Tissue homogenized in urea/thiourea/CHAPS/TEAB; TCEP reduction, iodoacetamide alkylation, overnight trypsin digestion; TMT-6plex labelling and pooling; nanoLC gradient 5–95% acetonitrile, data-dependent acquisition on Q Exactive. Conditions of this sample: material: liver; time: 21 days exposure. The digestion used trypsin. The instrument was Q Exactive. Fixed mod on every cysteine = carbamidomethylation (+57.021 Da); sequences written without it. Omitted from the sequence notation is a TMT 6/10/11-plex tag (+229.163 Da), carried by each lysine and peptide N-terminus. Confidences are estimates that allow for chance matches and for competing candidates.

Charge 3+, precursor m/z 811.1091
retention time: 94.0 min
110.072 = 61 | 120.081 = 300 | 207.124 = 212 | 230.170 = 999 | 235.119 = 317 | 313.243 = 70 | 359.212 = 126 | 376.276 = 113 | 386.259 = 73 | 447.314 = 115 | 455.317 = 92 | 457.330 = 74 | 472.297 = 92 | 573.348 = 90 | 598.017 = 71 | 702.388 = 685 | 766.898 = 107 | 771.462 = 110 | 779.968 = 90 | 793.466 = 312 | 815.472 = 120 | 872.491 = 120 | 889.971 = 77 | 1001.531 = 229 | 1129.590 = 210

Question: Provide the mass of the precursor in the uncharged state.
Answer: With 1.00728 as the proton mass, (m/z − 1.00728) × 3 = 2430.305 Da.

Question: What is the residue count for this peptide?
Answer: A total of 17 residues.

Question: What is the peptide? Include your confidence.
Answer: ELTELGEQVKPHFEGIF
Probability correct: 99%

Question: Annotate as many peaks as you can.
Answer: imm(H) 110.072; imm(F) 120.081; int PH-CO 207.124; intact tag 230.170; int PH 235.119; b1 359.212; int KP 455.317; b2 472.297; b3 573.348; b4 702.388; b10 2+ 793.466; b5 815.472; b6 872.491; b7 1001.531; b8 1129.590

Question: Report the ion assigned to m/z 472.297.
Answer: m/z 472.297 is labelled b2, which refers to the first 2 residues (EL), charge 1+.

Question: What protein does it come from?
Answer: Apolipoprotein A-Ib (apoa1b, A0A0R4IKF0), residues 231 to 247.

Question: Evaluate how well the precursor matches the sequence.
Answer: Referenced to the computed m/z of 811.1140, the error is -6.0 ppm.